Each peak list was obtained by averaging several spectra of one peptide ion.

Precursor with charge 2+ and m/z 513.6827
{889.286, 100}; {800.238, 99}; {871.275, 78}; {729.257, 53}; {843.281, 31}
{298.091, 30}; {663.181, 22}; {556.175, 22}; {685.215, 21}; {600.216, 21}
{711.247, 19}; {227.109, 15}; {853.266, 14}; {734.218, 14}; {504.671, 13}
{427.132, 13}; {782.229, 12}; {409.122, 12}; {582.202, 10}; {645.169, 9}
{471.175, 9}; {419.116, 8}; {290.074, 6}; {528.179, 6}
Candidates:
1. HC[Carbamidomethyl]EEEDAH	99%
Bonds covered: 7 of 7
Order not fixed by the main ion series: none
Annotation: y2 227.11, internal C[Carbamidomethyl]E 290.07, b2 298.09, b3-H2O 409.12, internal C[Carbamidomethyl]EE 419.12, b3 427.13, y4 471.18, p-H2O 2+ 504.67, a4 528.18, b4 556.18, y5-H2O 582.20, y5 600.22, b5 685.22, y6-H2O 711.25, y6 729.26, b6-H2O 782.23, b6 800.24, a7 843.28, b7-H2O 853.27, b7 871.28, y7 889.29

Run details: The sample was sourced from Zea mays. MS2 fragmentation method: CID.